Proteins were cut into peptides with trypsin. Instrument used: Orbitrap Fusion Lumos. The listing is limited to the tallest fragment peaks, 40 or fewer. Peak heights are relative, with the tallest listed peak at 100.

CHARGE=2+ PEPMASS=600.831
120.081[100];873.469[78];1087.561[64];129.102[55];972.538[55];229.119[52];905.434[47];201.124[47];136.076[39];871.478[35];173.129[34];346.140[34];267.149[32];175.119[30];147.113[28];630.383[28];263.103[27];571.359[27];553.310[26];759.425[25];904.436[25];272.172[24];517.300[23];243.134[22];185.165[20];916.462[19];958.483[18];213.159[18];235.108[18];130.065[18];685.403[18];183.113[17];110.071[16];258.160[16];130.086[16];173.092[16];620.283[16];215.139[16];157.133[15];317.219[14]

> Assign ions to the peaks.
y(1) 147.113 | y(3) 317.219 | y(5) 517.300 | y(6) 630.383 | y(7) 759.425 | y(8) 873.469 | y(9) 972.538 | y(10) 1087.561 | b(2) 229.119 | y(1)-H2O 129.102 | y(1)-NH3 130.086 | a(2) 201.124

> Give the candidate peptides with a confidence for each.
#1 IDVNELAEGLK	0.99

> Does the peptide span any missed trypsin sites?
Count: 0.